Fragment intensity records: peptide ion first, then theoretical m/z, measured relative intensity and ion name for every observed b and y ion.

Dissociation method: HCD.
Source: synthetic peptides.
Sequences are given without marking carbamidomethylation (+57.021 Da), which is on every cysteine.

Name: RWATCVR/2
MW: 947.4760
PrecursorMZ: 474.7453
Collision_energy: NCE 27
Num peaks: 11
175.1190 67 y(1)+
274.1874 2 y(2)+
343.1877 3 b(2)+
414.2248 7 b(3)+
434.2180 3 y(3)+
515.2725 14 b(4)+
535.2657 6 y(4)+
606.3028 37 y(5)+
675.3032 42 b(5)+
774.3716 49 b(6)+
792.3821 100 y(6)+

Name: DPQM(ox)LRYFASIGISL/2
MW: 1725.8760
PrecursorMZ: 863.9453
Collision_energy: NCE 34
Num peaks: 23
132.1019 20 y(1)+
213.0870 3 b(2)+
219.1339 100 y(2)+
332.2180 5 y(3)+
341.1456 7 b(3)+
389.2395 3 y(4)+
460.7184 9 b(7)++
488.1810 11 b(4)+
534.2526 22 b(8)++
569.7711 40 b(9)++
601.2650 5 b(5)+
613.2872 47 b(10)++
698.3399 10 b(12)++
757.3661 11 b(6)+
920.4294 11 b(7)+
1067.4979 12 b(8)+
1126.6255 5 y(10)+
1138.5350 24 b(9)+
1225.5670 54 b(10)+
1239.7096 4 y(11)+
1338.6511 14 b(11)+
1395.6726 59 b(12)+
1508.7566 5 b(13)+

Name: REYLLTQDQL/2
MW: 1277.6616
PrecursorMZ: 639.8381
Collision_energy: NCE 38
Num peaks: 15
132.1019 12 y(1)+
260.1605 5 y(2)+
286.1510 10 b(2)+
338.1949 1 b(5)++
375.1874 2 y(3)+
388.7187 6 b(6)++
449.2143 27 b(3)+
503.2460 2 y(4)+
510.2614 1 b(8)++
562.2984 98 b(4)+
675.3824 100 b(5)+
776.4301 32 b(6)+
904.4887 20 b(7)+
1019.5156 48 b(8)+
1147.5742 4 b(9)+